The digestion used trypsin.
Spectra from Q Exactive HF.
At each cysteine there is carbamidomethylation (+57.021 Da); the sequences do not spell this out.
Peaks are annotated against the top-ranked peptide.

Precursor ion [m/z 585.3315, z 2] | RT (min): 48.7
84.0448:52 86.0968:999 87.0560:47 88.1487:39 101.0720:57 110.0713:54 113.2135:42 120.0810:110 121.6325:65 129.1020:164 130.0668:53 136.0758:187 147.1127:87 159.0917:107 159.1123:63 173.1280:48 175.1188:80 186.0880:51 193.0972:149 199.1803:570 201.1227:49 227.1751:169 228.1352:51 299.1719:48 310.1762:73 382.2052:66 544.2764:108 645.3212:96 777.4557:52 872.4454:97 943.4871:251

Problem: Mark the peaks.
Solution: 86.0968 [immonium L/I] | 87.0560 [immonium N] | 129.1020 [y1-18] | 136.0758 [immonium Y] | 147.1127 [y1] | 186.0880 [int. AN] | 199.1803 [a2] | 227.1751 [b2] | 228.1352 [int. NL] | 299.1719 [int. LAN] | 310.1762 [y2] | 544.2764 [y4] | 645.3212 [y5] | 872.4454 [y7] | 943.4871 [y8]

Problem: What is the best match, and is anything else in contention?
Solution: ILANLTYAYK
Confidence in the match: high, 99%